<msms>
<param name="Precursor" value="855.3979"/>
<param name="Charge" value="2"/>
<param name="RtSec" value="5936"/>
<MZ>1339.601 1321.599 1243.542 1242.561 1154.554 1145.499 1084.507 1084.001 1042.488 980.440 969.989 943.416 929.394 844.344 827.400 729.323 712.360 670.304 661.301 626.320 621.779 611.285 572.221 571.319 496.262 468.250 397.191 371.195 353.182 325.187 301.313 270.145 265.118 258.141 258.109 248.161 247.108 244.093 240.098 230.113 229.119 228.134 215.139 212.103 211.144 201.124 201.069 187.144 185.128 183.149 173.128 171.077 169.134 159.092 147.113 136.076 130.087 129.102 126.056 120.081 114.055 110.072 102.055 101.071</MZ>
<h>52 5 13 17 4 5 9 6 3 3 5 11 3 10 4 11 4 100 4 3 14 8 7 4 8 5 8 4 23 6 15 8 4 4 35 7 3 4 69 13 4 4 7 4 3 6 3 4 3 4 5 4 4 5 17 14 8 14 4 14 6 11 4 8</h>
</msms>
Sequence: (ac)-AGSLPPCVVDCGTGYTK
Confidence: confident, 99%
Competing matches: nothing close
Chemical formula: C73H116N18O25S2; Explained intensity: 74%; Bonds covered: 14 of 16; Protein: Actin-related protein 3B (Actr3b, Q641P0); Position in protein: 2-18; Neutral mass: 1708.781 Da; Order not fixed by the main ion series: G12-T13, G14-Y15
Labelled peaks:
  114.055 b1
  129.102 y1-H2O
  130.087 y1-NH3
  136.076 Imm-Y
  147.113 y1
  171.077 b2
  173.128 internal SL-CO
  183.149 internal LP-CO
  201.069 internal PC
  201.124 internal SL
  211.144 internal LP
  230.113 a3
  240.098 b3-H2O
  247.108 internal YT-H2O
  248.161 y2
  258.109 b3
  265.118 internal YT
  353.182 b4-H2O
  371.195 b4
  397.191 internal PPCV
  468.250 b5
  496.262 internal PPCVV
  611.285 internal PPCVVD
  621.779 y12²⁺
  626.320 y6
  661.301 y13-H2O²⁺
  670.304 y13²⁺
  729.323 y7
  844.344 y8
  943.416 y9
  1042.488 y10
  1145.499 y11
  1242.561 b13
  1321.599 y13-H2O
  1339.601 y13

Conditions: The sample originates from Mus musculus. The sample: strain: C57BL/10J; extract: SDS lysate, MED FASP LysC and trypsin digest. Digestion enzyme: trypsin. MS instrument: Q Exactive HF | fragmentation: HCD.